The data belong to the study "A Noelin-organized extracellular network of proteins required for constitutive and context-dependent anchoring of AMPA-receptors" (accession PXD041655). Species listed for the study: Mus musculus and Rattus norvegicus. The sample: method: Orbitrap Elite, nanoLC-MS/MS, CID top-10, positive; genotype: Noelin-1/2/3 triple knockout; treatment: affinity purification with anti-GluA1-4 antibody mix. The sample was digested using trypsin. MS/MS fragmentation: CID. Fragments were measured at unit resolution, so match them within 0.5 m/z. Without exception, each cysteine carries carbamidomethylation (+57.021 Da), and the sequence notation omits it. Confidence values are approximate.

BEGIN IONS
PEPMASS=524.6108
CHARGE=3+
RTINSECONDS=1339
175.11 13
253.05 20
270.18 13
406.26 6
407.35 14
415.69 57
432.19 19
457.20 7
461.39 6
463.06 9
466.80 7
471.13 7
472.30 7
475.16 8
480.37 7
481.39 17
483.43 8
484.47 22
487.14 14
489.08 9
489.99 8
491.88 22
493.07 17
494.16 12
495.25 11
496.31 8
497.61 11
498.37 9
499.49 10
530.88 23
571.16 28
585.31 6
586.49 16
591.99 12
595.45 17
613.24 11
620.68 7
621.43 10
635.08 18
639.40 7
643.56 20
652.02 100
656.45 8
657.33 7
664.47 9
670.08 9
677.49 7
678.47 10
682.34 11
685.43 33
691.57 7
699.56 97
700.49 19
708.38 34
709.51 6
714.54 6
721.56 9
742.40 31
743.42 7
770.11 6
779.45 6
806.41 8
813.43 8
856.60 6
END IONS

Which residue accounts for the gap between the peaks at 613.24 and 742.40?
The gap is 129.16, which matches glutamate (E), residue mass 129.04.

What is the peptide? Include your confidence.
1. LRLETENQRQER (99%)

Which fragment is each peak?
y1+ = 175.11; b2+ = 270.18; y6++ = 415.69; y3+ = 432.19; y7++ = 480.37; y11+++ = 487.14; y8++ = 530.88; b9++ or y4-NH3+ = 571.16; y9++ or b5-H2O+ = 595.45; b5+ = 613.24; b10++ = 635.08; y10++ = 652.02; b11++ = 699.56; b6+ = 742.40; b6+ isotope = 743.42; y6-NH3+ = 813.43; b7+ = 856.60

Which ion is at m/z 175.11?
Peak m/z 175.11 -> y1+: the last residue (R), charge 1+.

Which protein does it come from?
Adenylate cyclase type 8 (Adcy8, P97490, Mus musculus), residues 359 to 370; number of other genes with the same peptide: 1.

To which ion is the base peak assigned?
m/z 652.02: y10++, the last 10 residues (LETENQRQER), charge 2+.